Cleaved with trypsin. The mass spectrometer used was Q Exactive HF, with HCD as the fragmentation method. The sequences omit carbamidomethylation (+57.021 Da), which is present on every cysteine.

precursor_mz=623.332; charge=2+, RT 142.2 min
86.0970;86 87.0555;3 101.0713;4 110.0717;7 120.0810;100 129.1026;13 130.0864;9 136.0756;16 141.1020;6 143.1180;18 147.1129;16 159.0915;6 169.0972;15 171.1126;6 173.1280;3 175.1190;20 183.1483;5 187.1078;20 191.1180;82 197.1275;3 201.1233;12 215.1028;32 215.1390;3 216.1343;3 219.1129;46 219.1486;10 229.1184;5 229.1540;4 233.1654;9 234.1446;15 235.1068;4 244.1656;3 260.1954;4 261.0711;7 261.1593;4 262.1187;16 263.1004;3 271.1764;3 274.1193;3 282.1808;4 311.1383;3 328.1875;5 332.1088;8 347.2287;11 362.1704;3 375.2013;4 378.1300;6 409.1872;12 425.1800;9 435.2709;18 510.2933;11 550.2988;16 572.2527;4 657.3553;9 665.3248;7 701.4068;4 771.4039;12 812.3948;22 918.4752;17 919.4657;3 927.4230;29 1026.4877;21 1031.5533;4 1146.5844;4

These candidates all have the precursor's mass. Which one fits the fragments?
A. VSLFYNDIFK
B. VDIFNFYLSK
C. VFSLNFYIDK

B, that is, VDIFNFYLSK.

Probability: 99%
Peak labels: Imm-L/I 86.10, Imm-N 87.06, Imm-F 120.08, y1-H2O 129.10, y1-NH3 130.09, Imm-Y 136.08, y1 147.11, internal LS-CO 173.13, a2 187.11, internal LS 201.12, b2 215.10, y2-H2O 216.13, internal DI 229.12, internal IF-CO 233.17, y2 234.14, internal IF 261.16, internal FN 262.12, internal FY 311.14, b3 328.19, y3 347.23, internal IFN 375.20, internal FNF 409.19, internal NFY 425.18, y4 510.29, internal FNFY 572.25, y5 657.36, y6 771.40, y7 918.48, y8 1031.55, y9 1146.58